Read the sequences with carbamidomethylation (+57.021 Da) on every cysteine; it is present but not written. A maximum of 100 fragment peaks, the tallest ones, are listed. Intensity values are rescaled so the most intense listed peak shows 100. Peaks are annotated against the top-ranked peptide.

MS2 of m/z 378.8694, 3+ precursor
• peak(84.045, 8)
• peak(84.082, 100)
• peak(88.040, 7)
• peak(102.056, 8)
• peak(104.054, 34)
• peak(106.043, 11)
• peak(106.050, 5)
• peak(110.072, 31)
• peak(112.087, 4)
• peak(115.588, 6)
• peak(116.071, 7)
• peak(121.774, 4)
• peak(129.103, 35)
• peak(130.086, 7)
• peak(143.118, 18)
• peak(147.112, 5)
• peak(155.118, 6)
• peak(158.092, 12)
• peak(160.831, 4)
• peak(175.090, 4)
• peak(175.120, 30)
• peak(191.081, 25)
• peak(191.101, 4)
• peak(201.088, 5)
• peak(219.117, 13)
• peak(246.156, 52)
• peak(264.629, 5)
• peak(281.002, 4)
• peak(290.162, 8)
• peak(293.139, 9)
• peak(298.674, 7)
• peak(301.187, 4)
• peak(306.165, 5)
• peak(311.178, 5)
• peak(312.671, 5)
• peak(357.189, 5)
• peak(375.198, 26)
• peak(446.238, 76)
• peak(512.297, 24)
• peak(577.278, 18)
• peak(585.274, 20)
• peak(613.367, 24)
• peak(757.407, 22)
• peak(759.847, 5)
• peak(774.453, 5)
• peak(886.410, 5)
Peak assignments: 175.12: y1 +R, 246.16: y2 +A, 375.20: y3 +E, 446.24: y4 +A, 577.28: y5 +M, 129.10: b2²⁺ +KK, 158.09: y1-NH3, 357.19: y3-H2O, 84.05: imm. E-H2O, 84.08: imm. K-NH3, 102.06: imm. E, 104.05: imm. M, 112.09: imm. R-NH3
Likeliest peptide: KKTEAMAEAR (almost certain, 99%)
Mods: none
Mass error: +0.1 ppm
Share of listed intensity explained: 56%
Cleavages seen: 6 of 9
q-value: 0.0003
Species: Streptomyces rimosus
Measured neutral mass: 1133.586 Da
Order not fixed by the main ion series: T3-A5

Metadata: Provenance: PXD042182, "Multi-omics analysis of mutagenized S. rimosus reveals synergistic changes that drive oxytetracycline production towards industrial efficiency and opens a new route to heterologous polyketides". The sample was obtained from Streptomyces rimosus subsp. rimosus. Experimental condition: material: cells. Enzyme used for proteolysis: trypsin. The instrument was Q Exactive HF. Processing: isotope clusters collapsed and converted to charge 1; other peaks left as measured.